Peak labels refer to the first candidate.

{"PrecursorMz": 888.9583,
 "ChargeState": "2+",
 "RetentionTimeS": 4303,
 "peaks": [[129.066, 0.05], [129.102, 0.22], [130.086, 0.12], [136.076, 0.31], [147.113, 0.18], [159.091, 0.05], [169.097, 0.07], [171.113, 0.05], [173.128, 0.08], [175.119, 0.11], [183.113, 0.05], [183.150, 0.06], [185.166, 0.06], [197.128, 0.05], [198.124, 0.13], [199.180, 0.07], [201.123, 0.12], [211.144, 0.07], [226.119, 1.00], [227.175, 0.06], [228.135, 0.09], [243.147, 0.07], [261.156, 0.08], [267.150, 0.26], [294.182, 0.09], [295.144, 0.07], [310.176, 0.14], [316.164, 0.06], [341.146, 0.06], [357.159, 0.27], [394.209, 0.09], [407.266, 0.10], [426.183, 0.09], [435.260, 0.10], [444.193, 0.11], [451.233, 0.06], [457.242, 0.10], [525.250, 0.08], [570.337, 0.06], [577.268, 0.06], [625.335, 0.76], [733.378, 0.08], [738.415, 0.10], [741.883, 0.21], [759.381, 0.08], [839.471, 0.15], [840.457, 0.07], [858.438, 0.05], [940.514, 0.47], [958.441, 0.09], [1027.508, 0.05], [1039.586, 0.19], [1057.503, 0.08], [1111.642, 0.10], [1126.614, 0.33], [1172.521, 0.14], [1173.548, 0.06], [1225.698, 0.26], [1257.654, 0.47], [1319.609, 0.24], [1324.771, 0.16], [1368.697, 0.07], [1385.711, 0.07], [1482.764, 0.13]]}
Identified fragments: 147.113 -> y1 +K | 310.176 -> y2 +Y | 457.242 -> y3 +F | 625.335 -> y5 +PA | 738.415 -> y6 +L | 839.471 -> y7 +T | 940.514 -> y8 +T | 1039.586 -> y9 +V | 1126.614 -> y10 +S | 1257.654 -> y11 +M | 1385.711 -> y12 +Q | 1482.764 -> y13 +P | 741.883 -> y13(2+) | 295.144 -> b2 +FF | 129.102 -> y1-18 | 130.086 -> y1-17 | 1368.697 -> y12-17 | 733.378 -> y13-17(2+) | 267.150 -> a2 | 169.097 -> int. PA | 173.128 -> int. VT-28 | 183.113 -> int. VT-18 | 183.150 -> int. LP-28 | 198.124 -> int. PQ-28 | 201.123 -> int. VT | 211.144 -> int. LP | 226.119 -> int. PQ | 316.164 -> int. PAF | 357.159 -> int. PQM | 444.193 -> int. PQMS | 136.076 -> imm Y
Proposed peptide: FFPQMSVTTLPAFYK
Match probability: 99%
Modified residues: none; Precursor mass error: +3.6 ppm; Intensity explained: 69%; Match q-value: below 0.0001

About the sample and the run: Source species: Maribacter sp. MAR_2009_72. The study asks how particle-associated Maribacter strains degrade laminarin without a canonical polysaccharide utilization locus. Maribacter sp. MAR_2009_72 was grown on limiting casamino acids alone or with added laminarin, glucose or galactose, in triplicate cultures, and whole-cell proteomes were compared. The sample: strain: MAR_2009_72 (DSM 29384); material: cells; medium: HaHa_100V with 0.3 g/L casamino acids; treatment: galactose; dose: 2 g/L; time: harvest at OD600 0.25. Digestion: trypsin. The measurements used Q Exactive HF as the mass spectrometer and HCD for fragmentation.